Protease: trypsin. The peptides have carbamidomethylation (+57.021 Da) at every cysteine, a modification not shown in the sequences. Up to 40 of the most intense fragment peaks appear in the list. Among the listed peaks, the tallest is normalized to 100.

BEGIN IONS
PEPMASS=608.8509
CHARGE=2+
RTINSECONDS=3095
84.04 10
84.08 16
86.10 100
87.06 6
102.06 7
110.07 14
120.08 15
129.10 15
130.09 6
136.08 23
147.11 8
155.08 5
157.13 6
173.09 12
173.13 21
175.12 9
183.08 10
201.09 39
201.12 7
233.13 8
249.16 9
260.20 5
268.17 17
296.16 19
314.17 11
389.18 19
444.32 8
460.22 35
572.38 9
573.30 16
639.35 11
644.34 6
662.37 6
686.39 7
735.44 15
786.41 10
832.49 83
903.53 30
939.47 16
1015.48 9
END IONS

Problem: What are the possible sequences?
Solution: EAIAPYQAILK - 99%

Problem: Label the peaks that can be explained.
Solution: 147.11 = y(1) | 260.20 = y(2) | 444.32 = y(4) | 572.38 = y(5) | 735.44 = y(6) | 832.49 = y(7) | 903.53 = y(8) | 201.09 = b(2) | 314.17 = b(3) | 129.10 = y(1)-18 | 130.09 = y(1)-17 | 183.08 = b(2)-18 | 296.16 = b(3)-18 | 102.06 = a(1) | 173.09 = a(2) | 389.18 = int(PYQ) | 460.22 = int(APYQ) | 573.30 = int(PYQAI) | 686.39 = int(PYQAIL) | 84.04 = E-18 immonium | 84.08 = K-17 immonium | 86.10 = L/I immonium | 136.08 = Y immonium

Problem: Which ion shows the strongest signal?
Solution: m/z: 86.10 | Ion: L/I immonium | Description: the immonium ion of leucine or isoleucine

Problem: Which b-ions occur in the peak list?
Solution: b2 and b3.